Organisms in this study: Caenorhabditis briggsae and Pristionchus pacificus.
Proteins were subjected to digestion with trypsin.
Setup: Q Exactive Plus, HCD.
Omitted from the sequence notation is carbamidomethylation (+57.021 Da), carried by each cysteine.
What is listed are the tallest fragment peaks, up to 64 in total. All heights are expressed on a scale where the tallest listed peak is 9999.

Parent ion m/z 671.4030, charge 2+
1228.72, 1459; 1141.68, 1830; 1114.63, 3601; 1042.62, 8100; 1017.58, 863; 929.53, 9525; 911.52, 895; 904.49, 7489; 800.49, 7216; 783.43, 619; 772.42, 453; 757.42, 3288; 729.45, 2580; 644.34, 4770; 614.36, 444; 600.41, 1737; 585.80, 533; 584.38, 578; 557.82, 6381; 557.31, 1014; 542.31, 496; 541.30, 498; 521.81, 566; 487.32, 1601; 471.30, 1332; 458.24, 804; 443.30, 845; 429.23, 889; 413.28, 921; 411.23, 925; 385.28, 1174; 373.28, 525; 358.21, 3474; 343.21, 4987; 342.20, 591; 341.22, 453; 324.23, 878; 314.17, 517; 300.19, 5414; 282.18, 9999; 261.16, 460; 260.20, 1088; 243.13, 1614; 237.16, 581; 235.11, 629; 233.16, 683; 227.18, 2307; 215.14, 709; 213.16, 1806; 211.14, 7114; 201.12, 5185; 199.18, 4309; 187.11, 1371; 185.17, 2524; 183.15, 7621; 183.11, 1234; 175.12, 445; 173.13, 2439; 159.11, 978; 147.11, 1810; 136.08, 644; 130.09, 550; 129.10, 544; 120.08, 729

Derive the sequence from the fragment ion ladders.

The precursor at m/z 671.4030 with charge 2+ has a neutral mass of 1340.791 Da.

y series, C-terminal end first, starting from the mass of water plus a proton (19.018):
y1 147.11: +128.09 = K
y2 260.20: +113.09 = L/I
y3 373.28: +113.08 = L/I
y4 487.32: +114.04 = N
y5 600.41: +113.09 = L/I
y6 729.45: +129.04 = E
y7 800.49: +71.04 = A
y8 929.53: +129.04 = E
y9 1042.62: +113.09 = L/I
y10 1141.68: +99.06 = V
y11 1228.72: +87.04 = S
Taking the last y ion from MH+ leaves 113.08 = L/I

In the b series, reading runs from the N-terminus and begins at a proton (1.007):
b2 201.12: +200.11 = a gap that fits L/I + S, or T + V (order open)
b3 300.19: +99.07 = V
b4 413.28: +113.09 = L/I

The assignment is LSVLEAEINLLK, and calculation gives its mass as 1340.792 Da. The steps do not tell L from I, so the letters chosen there are not shown by the ladders.

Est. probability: 99%
Ion assignments:
y1-H2O+	129.10
y1-NH3+	130.09
y1+	147.11
SV-CO internal	159.11
a2+	173.13
b2-H2O+	183.11
VL-CO internal	185.17
SV internal	187.11
LL-CO internal	199.18
b2+	201.12
VL internal	213.16
LE-CO internal	215.14
LL internal	227.18
LE internal	243.13
y2+	260.20
b3-H2O+	282.18
b3+	300.19
LEA internal	314.17
INL internal	341.22
VLE internal	342.20
y3+	373.28
a4+	385.28
b4+	413.28
SVLE internal	429.23
y4+	487.32
y9++	521.81
y5+	600.41
y6+	729.45
y7+	800.49
y8-H2O+	911.52
y8+	929.53
y9+	1042.62
y10+	1141.68
y11+	1228.72